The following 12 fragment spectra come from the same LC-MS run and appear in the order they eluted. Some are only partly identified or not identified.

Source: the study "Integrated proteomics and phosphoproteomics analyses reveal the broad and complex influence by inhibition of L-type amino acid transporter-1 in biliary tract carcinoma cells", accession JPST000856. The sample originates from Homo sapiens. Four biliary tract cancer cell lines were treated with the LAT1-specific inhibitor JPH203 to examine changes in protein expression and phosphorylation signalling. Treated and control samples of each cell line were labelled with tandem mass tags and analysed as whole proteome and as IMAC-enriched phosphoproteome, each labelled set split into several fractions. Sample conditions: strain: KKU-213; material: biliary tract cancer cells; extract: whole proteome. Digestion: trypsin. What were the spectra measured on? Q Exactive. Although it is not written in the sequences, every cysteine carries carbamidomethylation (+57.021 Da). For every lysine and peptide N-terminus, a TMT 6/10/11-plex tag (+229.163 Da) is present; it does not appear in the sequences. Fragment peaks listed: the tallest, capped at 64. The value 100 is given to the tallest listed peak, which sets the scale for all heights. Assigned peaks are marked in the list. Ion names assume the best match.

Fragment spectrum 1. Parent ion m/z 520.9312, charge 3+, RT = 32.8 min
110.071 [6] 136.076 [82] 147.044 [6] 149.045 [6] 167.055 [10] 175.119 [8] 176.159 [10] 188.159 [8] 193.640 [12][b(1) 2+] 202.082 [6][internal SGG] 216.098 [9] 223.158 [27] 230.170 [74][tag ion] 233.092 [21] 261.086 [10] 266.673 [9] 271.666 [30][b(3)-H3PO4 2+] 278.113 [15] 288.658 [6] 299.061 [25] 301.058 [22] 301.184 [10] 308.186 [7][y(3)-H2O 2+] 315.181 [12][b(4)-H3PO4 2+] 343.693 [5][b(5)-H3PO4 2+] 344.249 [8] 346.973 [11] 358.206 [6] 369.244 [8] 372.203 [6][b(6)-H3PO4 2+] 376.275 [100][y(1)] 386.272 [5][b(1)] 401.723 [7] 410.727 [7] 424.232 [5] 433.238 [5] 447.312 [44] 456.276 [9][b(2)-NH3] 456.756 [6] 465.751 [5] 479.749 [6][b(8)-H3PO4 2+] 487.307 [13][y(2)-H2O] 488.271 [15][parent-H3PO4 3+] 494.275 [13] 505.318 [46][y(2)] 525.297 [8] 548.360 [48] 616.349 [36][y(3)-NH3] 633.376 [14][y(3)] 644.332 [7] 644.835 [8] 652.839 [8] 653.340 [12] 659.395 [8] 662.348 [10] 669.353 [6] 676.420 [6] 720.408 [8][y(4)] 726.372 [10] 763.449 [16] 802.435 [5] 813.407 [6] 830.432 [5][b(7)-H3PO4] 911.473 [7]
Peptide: RSS(ph)SGGSQEK
Est. probability: 85%
Competing matches: RS(ph)SSGGSQEK (10%)
Precursor mass error: +0.5 ppm
Bonds covered: 5 of 9
Protein: Lysine-specific demethylase 9 (RSBN1, Q5VWQ0)
Taxon: Homo sapiens

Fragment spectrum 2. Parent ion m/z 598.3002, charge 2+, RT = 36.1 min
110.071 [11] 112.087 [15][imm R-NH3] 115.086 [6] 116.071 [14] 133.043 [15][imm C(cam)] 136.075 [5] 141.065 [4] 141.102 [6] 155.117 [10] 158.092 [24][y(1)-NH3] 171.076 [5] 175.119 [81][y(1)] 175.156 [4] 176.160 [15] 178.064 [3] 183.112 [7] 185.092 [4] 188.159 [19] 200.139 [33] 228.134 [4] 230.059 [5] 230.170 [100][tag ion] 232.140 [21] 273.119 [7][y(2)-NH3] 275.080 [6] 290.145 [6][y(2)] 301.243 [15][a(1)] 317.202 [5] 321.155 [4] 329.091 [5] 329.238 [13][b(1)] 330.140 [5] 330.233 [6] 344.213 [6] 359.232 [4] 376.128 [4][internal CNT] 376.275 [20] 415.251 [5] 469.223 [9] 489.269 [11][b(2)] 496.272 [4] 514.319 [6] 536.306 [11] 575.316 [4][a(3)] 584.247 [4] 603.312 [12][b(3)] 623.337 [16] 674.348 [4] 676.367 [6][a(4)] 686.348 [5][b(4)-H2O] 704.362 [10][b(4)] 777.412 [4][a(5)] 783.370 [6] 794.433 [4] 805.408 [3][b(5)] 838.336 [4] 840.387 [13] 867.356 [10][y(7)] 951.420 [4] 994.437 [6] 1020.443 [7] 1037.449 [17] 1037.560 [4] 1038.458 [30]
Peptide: VCNTTTDR
Est. probability: 99%
Competing matches: -
Precursor mass error: -0.6 ppm
Bonds covered: 7 of 7
Protein: Inositol 1,4,5-trisphosphate-gated calcium channel ITPR2 (ITPR2, Q14571)
Taxon: Homo sapiens

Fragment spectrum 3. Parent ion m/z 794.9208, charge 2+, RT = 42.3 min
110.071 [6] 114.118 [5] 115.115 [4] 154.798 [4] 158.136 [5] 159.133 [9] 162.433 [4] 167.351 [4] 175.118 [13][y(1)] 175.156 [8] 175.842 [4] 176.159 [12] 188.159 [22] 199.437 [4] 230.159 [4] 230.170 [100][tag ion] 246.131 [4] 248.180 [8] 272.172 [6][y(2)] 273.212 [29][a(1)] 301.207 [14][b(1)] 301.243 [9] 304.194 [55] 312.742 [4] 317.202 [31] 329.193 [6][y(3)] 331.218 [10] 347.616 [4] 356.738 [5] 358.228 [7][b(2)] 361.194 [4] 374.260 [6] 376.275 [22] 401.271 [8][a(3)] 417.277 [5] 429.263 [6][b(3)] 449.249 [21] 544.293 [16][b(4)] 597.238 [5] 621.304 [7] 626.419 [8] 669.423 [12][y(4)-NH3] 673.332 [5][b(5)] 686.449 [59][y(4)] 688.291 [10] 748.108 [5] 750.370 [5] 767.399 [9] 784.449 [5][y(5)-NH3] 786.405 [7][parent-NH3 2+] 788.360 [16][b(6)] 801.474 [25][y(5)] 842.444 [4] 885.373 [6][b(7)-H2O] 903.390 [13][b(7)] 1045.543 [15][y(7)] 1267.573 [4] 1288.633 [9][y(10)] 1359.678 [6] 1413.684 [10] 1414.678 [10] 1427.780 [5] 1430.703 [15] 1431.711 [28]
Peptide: AGADEDDKGPR
Est. probability: 99%
Competing matches: -
Precursor mass error: +0.8 ppm
Bonds covered: 10 of 10
Protein: Bromodomain-containing protein 2 (BRD2, P25440)
Taxon: Homo sapiens

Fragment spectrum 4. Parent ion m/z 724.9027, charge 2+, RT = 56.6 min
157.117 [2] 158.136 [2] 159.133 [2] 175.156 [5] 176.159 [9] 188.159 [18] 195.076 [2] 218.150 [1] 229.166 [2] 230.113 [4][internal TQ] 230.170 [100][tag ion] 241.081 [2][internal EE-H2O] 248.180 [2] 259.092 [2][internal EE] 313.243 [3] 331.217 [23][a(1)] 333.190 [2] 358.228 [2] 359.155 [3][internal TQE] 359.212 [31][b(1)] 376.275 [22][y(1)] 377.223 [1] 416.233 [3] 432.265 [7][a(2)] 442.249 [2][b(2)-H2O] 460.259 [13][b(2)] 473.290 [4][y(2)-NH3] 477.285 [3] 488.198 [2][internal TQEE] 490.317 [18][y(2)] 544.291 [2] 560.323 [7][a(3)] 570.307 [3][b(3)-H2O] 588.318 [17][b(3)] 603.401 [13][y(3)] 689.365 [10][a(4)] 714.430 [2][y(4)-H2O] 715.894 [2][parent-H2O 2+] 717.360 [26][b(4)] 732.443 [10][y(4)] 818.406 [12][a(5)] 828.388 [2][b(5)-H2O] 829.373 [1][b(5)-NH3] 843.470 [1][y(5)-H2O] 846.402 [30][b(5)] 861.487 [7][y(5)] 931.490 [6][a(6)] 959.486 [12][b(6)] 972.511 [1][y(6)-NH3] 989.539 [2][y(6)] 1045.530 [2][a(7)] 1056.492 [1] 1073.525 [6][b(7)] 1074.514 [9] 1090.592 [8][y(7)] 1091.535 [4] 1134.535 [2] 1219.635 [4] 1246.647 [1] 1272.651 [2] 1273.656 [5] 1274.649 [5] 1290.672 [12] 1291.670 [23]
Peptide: ETQEELNK
Est. probability: 99%
Competing matches: -
Precursor mass error: -1.1 ppm
Bonds covered: 7 of 7
Protein: Golgin subfamily A member 5 (GOLGA5, Q8TBA6)
Taxon: Homo sapiens

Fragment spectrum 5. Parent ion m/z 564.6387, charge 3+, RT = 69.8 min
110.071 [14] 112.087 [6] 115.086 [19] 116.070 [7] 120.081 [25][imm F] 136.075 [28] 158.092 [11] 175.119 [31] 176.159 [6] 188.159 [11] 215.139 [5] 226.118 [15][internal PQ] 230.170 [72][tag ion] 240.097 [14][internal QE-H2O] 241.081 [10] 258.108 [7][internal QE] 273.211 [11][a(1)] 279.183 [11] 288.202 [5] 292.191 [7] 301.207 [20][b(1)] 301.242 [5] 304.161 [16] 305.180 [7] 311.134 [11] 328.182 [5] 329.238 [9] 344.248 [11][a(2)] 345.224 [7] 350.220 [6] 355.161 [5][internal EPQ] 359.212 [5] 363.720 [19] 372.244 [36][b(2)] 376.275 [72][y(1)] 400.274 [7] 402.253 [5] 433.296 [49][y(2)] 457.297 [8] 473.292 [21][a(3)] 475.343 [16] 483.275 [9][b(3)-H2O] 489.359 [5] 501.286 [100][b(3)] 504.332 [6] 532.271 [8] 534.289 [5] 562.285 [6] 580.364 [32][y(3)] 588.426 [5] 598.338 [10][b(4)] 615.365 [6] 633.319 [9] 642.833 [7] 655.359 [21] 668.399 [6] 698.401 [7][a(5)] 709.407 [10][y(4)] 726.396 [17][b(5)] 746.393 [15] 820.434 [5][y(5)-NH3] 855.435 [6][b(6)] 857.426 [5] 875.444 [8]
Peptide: AAEPQEQEFGK
Est. probability: 99%
Competing matches: -
Precursor mass error: +0.6 ppm
Bonds covered: 10 of 10
Protein: 182 kDa tankyrase-1-binding protein (TNKS1BP1, Q9C0C2)
Taxon: Homo sapiens

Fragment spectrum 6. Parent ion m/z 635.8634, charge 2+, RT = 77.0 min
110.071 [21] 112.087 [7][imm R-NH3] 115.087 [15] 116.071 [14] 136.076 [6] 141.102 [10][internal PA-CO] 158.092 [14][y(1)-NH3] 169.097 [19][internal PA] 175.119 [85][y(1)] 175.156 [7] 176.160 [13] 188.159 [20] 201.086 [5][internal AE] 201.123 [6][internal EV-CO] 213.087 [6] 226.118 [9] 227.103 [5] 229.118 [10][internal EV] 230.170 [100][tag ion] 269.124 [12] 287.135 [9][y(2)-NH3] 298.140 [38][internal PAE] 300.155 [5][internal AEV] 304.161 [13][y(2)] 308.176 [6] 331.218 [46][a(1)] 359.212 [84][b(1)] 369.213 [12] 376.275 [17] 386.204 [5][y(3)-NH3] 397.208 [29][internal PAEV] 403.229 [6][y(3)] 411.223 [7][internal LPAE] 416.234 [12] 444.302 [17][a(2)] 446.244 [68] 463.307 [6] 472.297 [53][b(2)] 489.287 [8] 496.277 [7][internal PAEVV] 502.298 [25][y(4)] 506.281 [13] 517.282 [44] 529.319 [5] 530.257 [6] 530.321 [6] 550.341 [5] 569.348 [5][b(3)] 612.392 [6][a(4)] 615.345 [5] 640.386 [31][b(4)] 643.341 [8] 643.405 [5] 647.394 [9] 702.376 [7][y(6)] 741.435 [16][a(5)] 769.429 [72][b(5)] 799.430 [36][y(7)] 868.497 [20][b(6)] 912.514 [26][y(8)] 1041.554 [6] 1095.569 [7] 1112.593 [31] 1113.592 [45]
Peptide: ELPAEVVER
Est. probability: 99%
Competing matches: -
Precursor mass error: -0.7 ppm
Bonds covered: 8 of 8
Protein: Zinc finger protein 462 (ZNF462, Q96JM2)
Taxon: Homo sapiens

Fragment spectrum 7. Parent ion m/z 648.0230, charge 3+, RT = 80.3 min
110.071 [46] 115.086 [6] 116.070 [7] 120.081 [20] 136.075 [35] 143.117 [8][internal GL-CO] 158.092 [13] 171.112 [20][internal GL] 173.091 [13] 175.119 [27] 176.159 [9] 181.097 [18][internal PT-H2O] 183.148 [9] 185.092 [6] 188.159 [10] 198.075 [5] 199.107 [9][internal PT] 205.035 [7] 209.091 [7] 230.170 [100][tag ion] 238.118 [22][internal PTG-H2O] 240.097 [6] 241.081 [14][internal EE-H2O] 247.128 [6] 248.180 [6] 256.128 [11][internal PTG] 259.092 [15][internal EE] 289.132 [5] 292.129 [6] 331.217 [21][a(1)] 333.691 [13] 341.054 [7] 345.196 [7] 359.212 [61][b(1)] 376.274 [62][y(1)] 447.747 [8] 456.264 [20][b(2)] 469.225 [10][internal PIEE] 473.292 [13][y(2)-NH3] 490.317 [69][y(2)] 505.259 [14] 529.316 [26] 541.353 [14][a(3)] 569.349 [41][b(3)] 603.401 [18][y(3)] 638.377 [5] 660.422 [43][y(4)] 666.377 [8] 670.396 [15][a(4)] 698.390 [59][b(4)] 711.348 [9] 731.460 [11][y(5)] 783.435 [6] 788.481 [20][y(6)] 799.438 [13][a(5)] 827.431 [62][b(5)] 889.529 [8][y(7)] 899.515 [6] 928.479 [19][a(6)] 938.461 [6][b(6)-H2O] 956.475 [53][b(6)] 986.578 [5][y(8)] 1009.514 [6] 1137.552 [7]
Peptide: EPIEEEPTGAGLNK
Est. probability: 99%
Competing matches: -
Precursor mass error: +0.6 ppm
Bonds covered: 13 of 13
Protein: Splicing regulator SDE2 (SDE2, Q6IQ49)
Taxon: Homo sapiens

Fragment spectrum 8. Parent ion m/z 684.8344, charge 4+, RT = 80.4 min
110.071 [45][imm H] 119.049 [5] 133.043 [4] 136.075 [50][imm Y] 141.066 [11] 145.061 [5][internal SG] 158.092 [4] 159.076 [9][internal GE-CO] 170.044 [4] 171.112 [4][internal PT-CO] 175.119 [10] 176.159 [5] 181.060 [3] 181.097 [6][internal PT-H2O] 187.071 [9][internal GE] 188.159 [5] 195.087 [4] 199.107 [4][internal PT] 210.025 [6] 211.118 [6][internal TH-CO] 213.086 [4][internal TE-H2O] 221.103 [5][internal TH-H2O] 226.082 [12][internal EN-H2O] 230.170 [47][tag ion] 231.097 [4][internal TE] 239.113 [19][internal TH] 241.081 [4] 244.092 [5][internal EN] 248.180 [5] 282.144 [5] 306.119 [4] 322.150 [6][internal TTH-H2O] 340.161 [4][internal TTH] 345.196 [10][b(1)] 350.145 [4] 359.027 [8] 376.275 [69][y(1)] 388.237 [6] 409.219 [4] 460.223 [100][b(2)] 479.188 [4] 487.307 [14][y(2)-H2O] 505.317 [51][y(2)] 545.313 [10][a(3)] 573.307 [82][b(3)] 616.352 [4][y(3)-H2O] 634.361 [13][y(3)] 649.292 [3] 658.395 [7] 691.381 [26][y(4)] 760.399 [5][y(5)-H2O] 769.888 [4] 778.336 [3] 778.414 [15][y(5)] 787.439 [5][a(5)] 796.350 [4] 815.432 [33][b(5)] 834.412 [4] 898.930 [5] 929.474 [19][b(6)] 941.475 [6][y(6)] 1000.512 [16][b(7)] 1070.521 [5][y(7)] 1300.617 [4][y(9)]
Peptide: DDIIENAPTTHTEEYSGEEK
Est. probability: 99%
Competing matches: -
Precursor mass error: -3.4 ppm
Bonds covered: 14 of 19
Protein: Protein arginine N-methyltransferase 5 (PRMT5, O14744)
Taxon: Homo sapiens

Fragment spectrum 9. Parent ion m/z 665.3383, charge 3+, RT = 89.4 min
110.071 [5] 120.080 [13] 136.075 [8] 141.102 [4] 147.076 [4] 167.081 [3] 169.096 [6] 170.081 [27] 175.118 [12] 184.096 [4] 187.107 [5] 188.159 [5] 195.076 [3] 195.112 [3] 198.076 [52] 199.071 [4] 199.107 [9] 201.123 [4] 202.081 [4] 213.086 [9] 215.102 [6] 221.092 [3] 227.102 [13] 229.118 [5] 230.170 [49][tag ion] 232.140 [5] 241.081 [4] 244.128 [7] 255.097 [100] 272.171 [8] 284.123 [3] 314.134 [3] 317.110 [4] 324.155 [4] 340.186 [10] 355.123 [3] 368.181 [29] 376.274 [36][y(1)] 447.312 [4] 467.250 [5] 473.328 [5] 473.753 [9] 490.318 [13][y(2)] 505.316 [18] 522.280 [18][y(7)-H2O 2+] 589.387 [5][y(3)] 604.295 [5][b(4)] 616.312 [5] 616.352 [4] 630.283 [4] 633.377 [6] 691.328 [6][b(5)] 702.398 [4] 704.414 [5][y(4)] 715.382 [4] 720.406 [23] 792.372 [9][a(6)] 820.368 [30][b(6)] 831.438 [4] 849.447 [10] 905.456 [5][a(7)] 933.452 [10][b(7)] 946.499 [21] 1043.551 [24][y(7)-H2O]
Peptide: GMEGSEIVEEDVNK
Est. probability: 90%
Competing matches: -
Precursor mass error: -7.5 ppm
Bonds covered: 8 of 13
Protein: Clusterin-associated protein 1 (CLUAP1, Q96AJ1)
Taxon: Homo sapiens

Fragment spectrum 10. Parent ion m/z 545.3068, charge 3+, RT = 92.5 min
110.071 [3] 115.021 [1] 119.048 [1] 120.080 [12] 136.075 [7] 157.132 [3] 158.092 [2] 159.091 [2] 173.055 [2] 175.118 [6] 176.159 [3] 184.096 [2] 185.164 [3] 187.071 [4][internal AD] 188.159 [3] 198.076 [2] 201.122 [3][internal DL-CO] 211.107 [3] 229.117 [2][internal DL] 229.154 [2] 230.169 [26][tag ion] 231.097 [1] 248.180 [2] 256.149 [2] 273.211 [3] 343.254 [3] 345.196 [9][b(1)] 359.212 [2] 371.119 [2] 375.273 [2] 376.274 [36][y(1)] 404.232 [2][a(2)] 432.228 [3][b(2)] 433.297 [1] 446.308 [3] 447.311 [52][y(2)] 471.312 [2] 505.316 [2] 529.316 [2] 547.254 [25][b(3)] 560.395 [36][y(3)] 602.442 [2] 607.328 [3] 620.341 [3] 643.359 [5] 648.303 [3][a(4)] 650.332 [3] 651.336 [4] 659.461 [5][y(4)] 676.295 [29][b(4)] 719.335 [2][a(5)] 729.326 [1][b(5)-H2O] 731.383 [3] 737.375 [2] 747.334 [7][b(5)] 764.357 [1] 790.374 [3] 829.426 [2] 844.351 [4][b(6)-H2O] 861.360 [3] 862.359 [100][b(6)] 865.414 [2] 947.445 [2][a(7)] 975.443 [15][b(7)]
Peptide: DSDEADLVLAK
Est. probability: 99%
Competing matches: -
Precursor mass error: +0.6 ppm
Bonds covered: 10 of 10
Protein: Chromobox protein homolog 3 (CBX3, Q13185)
Taxon: Homo sapiens

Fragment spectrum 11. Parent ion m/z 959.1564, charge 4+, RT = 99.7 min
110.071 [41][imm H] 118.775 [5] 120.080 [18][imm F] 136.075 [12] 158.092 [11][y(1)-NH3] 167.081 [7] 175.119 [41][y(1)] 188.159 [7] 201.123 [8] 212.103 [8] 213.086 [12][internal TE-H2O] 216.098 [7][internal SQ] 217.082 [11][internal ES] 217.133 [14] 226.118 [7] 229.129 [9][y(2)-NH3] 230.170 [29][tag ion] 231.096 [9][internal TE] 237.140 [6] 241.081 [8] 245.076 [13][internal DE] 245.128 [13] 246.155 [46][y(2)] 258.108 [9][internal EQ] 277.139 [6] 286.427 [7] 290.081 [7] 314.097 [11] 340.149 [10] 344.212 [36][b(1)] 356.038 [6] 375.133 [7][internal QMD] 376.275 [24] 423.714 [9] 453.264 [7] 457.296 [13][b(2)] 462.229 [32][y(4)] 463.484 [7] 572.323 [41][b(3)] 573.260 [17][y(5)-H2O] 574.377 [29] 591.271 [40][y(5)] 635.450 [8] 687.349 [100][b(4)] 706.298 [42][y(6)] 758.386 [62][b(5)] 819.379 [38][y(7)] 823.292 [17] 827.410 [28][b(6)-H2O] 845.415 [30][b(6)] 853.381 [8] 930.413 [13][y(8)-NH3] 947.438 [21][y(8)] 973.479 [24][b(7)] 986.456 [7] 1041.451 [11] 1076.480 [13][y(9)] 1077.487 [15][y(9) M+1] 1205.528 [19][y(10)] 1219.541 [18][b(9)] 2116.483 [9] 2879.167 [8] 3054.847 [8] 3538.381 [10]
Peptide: NIDDASQMDLFHRDS(ph)DDDQTEEQLDESEAR
Est. probability: 60%
Competing matches: NIDDASQMDLFHRDSDDDQT(ph)EEQLDESEAR (40%)
Protein: Claspin (CLSPN, Q9HAW4)
Taxon: Homo sapiens

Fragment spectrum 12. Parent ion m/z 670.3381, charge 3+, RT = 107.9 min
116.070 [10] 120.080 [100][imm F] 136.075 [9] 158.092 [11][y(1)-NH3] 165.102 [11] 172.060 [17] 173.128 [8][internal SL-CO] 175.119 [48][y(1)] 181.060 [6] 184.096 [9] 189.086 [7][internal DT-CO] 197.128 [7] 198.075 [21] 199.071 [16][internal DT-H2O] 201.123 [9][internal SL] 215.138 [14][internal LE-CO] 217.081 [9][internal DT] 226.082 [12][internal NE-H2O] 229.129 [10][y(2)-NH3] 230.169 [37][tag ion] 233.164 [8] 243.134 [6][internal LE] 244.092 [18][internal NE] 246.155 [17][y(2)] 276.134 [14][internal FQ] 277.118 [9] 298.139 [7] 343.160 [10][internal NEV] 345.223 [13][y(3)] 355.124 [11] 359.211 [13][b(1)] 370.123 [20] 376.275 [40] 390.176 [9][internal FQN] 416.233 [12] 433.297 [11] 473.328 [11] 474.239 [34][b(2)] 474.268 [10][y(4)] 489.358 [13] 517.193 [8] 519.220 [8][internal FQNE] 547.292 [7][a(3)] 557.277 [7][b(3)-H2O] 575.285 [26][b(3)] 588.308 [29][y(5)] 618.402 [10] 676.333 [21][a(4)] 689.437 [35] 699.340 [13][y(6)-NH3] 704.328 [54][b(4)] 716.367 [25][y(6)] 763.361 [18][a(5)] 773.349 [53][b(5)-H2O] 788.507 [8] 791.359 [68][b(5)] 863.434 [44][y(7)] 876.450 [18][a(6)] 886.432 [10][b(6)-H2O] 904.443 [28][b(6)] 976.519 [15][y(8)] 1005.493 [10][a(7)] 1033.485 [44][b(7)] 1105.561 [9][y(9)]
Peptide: EDTESLEIFQNEVAR
Est. probability: 99%
Competing matches: -
Precursor mass error: -1.4 ppm
Bonds covered: 14 of 14
Protein: Endoplasmic reticulum resident protein 44 (ERP44, Q9BS26)
Taxon: Homo sapiens